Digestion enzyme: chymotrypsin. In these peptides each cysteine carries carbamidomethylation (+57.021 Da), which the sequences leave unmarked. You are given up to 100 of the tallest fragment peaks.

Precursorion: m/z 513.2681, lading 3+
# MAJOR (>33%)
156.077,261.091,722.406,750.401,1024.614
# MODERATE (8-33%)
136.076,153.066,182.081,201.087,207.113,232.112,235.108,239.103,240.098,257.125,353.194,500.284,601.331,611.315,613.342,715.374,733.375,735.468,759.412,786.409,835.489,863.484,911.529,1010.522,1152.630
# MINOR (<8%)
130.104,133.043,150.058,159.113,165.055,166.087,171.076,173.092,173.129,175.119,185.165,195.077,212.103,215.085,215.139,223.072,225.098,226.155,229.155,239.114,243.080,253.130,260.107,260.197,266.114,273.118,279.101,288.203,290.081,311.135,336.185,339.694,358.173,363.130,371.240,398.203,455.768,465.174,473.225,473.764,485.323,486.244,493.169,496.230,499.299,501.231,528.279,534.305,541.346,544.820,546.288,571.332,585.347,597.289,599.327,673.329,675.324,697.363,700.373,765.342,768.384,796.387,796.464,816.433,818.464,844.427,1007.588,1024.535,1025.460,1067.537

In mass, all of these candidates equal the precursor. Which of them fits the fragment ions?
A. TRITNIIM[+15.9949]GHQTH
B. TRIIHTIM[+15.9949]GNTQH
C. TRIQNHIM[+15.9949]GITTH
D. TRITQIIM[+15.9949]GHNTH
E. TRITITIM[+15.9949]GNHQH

Answer: C
How many b and y ions does each candidate match? 3 for A, 2 for B, 11 for C, 3 for D and 3 for E.

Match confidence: near certain
Matched peaks: y1 at 156.077 | y2-H2O at 239.114 | y2 at 257.125 | y3 at 358.173 | b3 at 371.240 | b4 at 499.299 | y5 at 528.279 | a5 at 585.347 | y6-CH4SO at 611.315 | b5 at 613.342 | a6 at 722.406 | b6-NH3 at 733.375 | b6 at 750.401 | a7 at 835.489 | b7 at 863.484 | b8 at 1010.522 | b9 at 1067.537